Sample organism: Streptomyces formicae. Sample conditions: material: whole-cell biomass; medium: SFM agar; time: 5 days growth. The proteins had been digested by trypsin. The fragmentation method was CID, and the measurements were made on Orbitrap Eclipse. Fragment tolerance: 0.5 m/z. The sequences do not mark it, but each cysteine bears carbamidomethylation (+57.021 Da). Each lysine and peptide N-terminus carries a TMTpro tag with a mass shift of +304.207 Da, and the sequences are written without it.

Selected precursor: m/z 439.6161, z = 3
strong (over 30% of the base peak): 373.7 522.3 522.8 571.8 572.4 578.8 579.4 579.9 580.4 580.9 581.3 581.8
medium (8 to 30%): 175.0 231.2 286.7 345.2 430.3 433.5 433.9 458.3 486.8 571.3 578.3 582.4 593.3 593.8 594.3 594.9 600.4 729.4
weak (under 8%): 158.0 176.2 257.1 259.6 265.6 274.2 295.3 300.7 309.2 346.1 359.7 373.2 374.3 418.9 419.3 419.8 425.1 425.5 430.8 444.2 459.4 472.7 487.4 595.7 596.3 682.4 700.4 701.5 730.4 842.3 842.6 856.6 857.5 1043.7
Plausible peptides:
  RGVEIIAVR 0.99
Modifications: only the fixed ones
Chemical formula: C52[13C]7H106N16[15N]2O15
Share of listed intensity explained: 37%
Cleavages seen: 7 of 8
Protein: 2,3,4,5-tetrahydropyridine-2,6-dicarboxylate N-succinyltransferase (dapD, A0A291Q5Z2)
Protein positions: 71-79
Protein's organism: Streptomyces formicae
Precursor neutral mass: 1315.826 Da
Order taken from the database: G2-V3
Annotated peaks: [(175.0, "y1"), (231.2, "b1 2+"), (257.1, "y2-NH3"), (274.2, "y2"), (309.2, "b3 2+"), (345.2, "y3"), (373.7, "b4 2+"), (419.8, "y8-H2O 2+"), (430.3, "b5 2+"), (433.5, "prec-H2O 3+"), (458.3, "y4"), (459.4, "y4 13C"), (486.8, "b6 2+"), (522.3, "b7 2+"), (571.3, "y5"), (571.8, "b8 2+"), (600.4, "b3-NH3"), (682.4, "y6-H2O"), (700.4, "y6"), (701.5, "y6 13C"), (856.6, "y8"), (857.5, "y8 13C"), (1043.7, "b7")]